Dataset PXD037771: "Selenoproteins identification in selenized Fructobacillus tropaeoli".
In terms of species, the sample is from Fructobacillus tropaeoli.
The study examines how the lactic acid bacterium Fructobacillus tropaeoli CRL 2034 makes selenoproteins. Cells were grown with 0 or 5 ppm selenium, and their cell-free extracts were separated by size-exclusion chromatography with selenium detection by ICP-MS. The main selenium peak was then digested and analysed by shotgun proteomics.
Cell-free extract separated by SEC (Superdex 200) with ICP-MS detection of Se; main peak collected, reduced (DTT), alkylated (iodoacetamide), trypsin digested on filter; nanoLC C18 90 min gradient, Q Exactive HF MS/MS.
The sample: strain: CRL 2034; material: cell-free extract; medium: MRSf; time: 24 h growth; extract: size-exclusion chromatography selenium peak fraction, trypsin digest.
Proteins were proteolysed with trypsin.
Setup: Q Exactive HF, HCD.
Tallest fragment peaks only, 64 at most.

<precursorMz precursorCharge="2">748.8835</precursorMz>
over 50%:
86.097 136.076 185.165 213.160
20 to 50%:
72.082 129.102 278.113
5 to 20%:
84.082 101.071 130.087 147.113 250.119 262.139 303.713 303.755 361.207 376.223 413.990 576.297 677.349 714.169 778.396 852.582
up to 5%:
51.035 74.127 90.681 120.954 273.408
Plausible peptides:
- LVYNTQTTGGTVDK	99%
Formula: C64H105N17O24
Mass error: +0.4 ppm
Source protein: ABC transporter substrate-binding protein (mtsA2, A0A3F3H2L0)
Position in protein: 247-260
Species: Fructobacillus tropaeoli
Peptide ends: one end was not made by the enzyme
Stretches of unproven order: L1-V2, N4-Q6, G9-T11
Matched peaks:
y1: 147.113
y2: 262.139
y3: 361.207
y6: 576.297
y7: 677.349
y8: 778.396
b2: 213.160
b3: 376.223
y1-H2O: 129.102
y1-NH3: 130.087
a2: 185.165
int(YN-CO): 250.119
int(YN): 278.113
Imm-V: 72.082
Imm-K-NH3: 84.082
Imm-L/I: 86.097
Imm-Q: 101.071
Imm-Y: 136.076